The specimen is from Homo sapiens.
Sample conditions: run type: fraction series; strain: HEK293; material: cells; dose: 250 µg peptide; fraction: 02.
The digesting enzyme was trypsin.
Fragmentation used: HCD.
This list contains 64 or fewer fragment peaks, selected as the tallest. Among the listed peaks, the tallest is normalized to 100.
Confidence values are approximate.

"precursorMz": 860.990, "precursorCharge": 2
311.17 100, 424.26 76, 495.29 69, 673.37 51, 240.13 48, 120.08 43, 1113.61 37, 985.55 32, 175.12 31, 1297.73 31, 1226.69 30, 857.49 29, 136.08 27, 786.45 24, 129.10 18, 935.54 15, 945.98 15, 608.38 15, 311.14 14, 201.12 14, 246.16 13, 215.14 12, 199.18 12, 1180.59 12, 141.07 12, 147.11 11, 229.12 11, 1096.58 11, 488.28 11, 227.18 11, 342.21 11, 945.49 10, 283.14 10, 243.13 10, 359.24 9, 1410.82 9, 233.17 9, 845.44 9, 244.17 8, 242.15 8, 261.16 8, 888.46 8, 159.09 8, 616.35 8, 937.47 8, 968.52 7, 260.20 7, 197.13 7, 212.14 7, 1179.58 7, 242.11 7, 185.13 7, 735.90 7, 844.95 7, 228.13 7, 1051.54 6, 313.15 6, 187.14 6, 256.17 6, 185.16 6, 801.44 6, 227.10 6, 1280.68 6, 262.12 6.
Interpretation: [Carbamyl]-PVALALQQALGQELAR
Probability correct: 0.99
Other possibilities: nothing close
Modified residues: carbamylation on the N-terminus
Theoretical neutral mass: 1719.9632 Da
Matched intensity: 66%
Bonds covered: 15 of 15
Protein's organism: Homo sapiens
Order taken from the database: none
Peak labels: b1 at 141.07; y1 at 175.12; internal AL at 185.13; a2 at 212.14; internal EL-CO at 215.14; b2 at 240.13; internal LQ at 242.15; internal EL at 243.13; y2 at 246.16; internal ALA at 256.17; b3 at 311.17; y3 at 359.24; b4 at 424.26; y4 at 488.28; b5 at 495.29; b6 at 608.38; y5 at 616.35; y6 at 673.37; y7 at 786.45; y8 at 857.49; b9 at 935.54; y9-NH3 at 968.52; y9 at 985.55; y10-NH3 at 1096.58; y10 at 1113.61; y11 at 1226.69; y12 at 1297.73; y13 at 1410.82